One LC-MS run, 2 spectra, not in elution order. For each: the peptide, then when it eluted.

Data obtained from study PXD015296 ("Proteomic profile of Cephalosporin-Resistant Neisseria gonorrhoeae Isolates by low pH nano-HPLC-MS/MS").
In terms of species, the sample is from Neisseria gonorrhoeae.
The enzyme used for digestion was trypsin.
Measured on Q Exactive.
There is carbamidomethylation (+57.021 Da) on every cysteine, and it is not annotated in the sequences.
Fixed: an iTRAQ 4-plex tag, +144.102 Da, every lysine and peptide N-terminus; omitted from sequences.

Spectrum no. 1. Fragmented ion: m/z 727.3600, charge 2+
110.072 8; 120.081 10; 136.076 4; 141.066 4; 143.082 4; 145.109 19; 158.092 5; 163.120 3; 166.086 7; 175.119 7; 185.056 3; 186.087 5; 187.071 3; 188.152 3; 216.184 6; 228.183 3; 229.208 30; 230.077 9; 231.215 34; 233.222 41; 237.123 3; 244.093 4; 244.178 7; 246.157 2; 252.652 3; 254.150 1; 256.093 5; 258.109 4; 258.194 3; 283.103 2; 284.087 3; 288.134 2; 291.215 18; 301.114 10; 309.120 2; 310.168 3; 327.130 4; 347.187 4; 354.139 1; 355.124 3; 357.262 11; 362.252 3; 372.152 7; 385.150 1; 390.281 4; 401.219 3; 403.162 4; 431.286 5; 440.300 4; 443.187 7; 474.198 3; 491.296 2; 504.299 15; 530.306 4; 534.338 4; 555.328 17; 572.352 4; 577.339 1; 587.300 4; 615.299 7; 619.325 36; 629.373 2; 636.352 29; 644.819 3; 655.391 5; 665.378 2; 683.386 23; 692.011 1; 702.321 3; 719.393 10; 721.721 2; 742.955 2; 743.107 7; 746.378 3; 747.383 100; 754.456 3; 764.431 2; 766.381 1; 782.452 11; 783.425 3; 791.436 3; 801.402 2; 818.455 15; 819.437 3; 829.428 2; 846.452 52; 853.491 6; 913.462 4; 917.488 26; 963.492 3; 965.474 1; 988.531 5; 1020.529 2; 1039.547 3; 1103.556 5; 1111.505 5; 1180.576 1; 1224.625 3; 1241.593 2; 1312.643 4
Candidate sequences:
#1 VLM(ox)DQVAADNAF 99%
Assigned peaks: 747.383 b5; 846.452 b6; 619.325 b4; 917.488 b7; 683.386 b5-CH4SO; 145.109 tag ion; 555.328 b4-CH4SO; 504.299 b3; 818.455 a6; 782.452 b6-CH4SO; 357.262 b2; 120.081 imm F; 301.114 ADN internal; 719.393 a5; 166.086 y1; 372.152 AADN internal; 244.178 b1; 216.184 a1; 853.491 b7-CH4SO; 988.531 b8; 1103.556 b9; 258.109 AAD internal; 440.300 b3-CH4SO; 237.123 y2; 829.428 b6-NH3
RT (min): 68.4

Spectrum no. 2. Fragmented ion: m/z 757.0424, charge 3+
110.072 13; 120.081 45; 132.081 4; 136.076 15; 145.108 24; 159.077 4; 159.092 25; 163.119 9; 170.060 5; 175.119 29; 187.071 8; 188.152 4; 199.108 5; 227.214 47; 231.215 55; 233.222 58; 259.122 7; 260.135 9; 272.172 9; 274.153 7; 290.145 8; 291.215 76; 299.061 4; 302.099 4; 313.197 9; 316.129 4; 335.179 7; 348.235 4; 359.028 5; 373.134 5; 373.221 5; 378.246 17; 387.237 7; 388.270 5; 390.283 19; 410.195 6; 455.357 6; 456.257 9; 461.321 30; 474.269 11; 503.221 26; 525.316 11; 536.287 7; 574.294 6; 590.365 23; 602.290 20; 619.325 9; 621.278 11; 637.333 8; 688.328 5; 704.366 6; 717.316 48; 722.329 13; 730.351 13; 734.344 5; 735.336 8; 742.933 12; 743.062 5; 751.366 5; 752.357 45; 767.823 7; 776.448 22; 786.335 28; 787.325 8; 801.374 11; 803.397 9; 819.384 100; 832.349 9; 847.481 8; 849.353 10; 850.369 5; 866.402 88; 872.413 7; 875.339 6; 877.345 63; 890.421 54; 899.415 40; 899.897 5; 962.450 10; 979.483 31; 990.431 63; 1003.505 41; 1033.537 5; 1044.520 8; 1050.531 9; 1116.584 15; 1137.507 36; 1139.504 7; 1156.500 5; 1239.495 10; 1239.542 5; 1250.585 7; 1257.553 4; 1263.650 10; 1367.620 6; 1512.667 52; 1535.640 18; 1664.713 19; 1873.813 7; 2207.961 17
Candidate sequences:
#1 ELSYN(deam)NIADADAAWEAVK 98%
Assigned peaks: 866.402 b6; 291.215 y1; 752.357 b5; 979.483 b7; 461.321 y3; 159.092 imm W; 145.108 tag ion; 590.365 y4; 776.448 y5; 390.283 y2; 136.076 imm Y; 474.269 b3; 1050.531 b8; 619.325 b4-H2O; 456.257 b3-H2O; 847.481 y6; 735.336 b5-NH3; 637.333 b4; 274.153 b1; 387.237 b2; 1033.537 y8; 373.134 ADAD internal; 751.366 parent-NH3^3; 734.344 b5-H2O; 302.099 DAD internal
RT (min): 85.2